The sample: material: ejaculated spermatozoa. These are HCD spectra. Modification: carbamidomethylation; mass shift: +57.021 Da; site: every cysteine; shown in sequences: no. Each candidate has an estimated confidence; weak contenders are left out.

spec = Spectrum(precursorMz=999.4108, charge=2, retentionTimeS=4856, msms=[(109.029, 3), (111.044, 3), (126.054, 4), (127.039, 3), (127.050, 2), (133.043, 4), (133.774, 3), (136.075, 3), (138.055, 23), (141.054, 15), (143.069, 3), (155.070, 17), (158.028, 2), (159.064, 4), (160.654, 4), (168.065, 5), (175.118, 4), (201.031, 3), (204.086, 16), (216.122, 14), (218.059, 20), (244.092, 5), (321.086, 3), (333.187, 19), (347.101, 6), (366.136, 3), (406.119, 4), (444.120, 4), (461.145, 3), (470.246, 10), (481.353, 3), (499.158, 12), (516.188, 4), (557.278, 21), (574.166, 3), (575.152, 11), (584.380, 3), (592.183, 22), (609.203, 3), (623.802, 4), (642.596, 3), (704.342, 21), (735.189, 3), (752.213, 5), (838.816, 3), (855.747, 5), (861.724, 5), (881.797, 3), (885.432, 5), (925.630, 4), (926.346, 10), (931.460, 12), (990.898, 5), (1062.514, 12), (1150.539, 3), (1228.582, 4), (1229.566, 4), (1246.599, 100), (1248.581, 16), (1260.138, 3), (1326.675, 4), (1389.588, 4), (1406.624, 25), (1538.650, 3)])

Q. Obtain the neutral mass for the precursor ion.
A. The value is 1996.807 Da, the product of (m/z − 1.00728) and 2.

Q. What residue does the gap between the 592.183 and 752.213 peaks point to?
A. For a gap of 160.030, the match is cysteine (C) with carbamidomethylation, with residue mass 160.031.

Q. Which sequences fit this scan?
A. GCENMCPSMNLFSHGTR
Probability: 99%

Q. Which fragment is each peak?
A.
175.118 → y1
333.187 → y3
470.246 → y4
557.278 → y5
704.342 → y6
1062.514 → y9
1246.599 → y11
623.802 → y11^2
1406.624 → y12
218.059 → b2
347.101 → b3
461.145 → b4
592.183 → b5
752.213 → b6
1228.582 → y11-18
1229.566 → y11-17
1389.588 → y12-17
444.120 → b4-17
575.152 → b5-17
735.189 → b6-17
990.898 → parent-17^2
244.092 → int. EN
406.119 → int. NMC
133.043 → imm(C(cam))

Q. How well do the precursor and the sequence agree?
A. Referenced to the computed m/z of 999.4079, the error is +2.9 ppm.

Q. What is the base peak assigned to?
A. Ion: y11. m/z: 1246.599. Corresponds to the last 11 residues (PSMNLFSHGTR), charge 1+.